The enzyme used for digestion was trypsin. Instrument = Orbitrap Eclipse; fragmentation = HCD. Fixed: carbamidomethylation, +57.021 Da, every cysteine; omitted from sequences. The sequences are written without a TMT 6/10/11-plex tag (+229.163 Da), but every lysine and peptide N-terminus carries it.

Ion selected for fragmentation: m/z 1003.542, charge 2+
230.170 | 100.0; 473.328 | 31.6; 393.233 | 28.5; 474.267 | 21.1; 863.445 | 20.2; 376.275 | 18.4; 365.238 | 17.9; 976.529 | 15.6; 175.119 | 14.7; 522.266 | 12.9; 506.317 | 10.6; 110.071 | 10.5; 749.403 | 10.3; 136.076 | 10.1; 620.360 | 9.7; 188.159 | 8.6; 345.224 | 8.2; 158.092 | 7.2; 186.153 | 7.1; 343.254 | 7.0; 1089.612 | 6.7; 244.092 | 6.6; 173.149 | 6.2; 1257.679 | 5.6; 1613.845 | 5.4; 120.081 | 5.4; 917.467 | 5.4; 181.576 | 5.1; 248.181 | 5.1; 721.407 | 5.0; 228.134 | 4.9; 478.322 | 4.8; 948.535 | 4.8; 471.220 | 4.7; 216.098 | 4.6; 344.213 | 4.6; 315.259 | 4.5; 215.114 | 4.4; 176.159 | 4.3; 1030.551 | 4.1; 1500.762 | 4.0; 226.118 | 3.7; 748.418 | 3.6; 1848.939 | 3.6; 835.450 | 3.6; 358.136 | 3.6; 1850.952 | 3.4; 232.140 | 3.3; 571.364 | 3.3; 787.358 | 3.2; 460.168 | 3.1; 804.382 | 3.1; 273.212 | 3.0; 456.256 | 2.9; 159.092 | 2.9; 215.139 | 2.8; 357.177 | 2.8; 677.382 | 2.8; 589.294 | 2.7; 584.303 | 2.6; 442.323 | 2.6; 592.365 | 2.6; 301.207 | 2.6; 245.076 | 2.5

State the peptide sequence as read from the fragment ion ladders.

Given a precursor m/z of 1003.542 and a charge of 2+, the neutral mass equals 2005.069 Da.

y series, reading in from the C-terminus, initial value water plus a proton (19.018):
y1 175.119: +156.101 = R
y2 232.140: +57.021 = G
y3 345.224: +113.084 = L/I
y4 474.267: +129.043 = E
y5 589.294: +115.027 = D
y7 804.382: +215.088 = possibly N + T, or Q + S (order not shown)
y8 917.467: +113.085 = L/I
y9 1030.551: +113.084 = L/I
y11 1257.679: +227.128 = possibly A + R, or L/I + N, or Q + V (order not shown)
y13 1500.762: +243.083 = possibly D + Q, or E + N, or G + W (order not shown)
y14 1613.845: +113.083 = L/I
Remainder from the last y ion to MH+: 392.23 = Y with the terminal +229.16

b series, read from the N-terminus, starting from a proton (1.007):
b1 393.233: +392.226 = Y with the terminal +229.16
b2 506.317: +113.084 = L/I
b3 620.360: +114.043 = N
b4 749.403: +129.043 = E
b5 863.445: +114.042 = N
b6 976.529: +113.084 = L/I
b7 1089.612: +113.083 = L/I

The steps fix YLNENLLL{215.088}DELGR, where a mass stands for residues that they leave open. L is written for L/I.

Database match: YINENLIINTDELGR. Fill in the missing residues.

Gap 215.088 -> NT (215.091)
The whole peptide comes to 2005.068 Da, against 2005.069 measured.

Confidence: confident, 99%
Peaks accounted for: y1 (175.119); y2 (232.140); y3 (345.224); y4 (474.267); y5 (589.294); y7 (804.382); y8 (917.467); y9 (1030.551); y11 (1257.679); y13 (1500.762); y14 (1613.845); b1 (393.233); b2 (506.317); b3 (620.360); b4 (749.403); b5 (863.445); b6 (976.529); b7 (1089.612); y1-NH3 (158.092); y2-NH3 (215.114); y4-H2O (456.256); y7-NH3 (787.358); a1 (365.238); a2 (478.322); a3 (592.365); a4 (721.407); a5 (835.450); a6 (948.535); internal NT (216.098); internal IN (228.134); internal NE (244.092); internal DE (245.076); internal INE (357.177); internal NEN (358.136); internal NTDE (460.168); internal INEN (471.220); immonium Y (136.076); whole tag (230.170)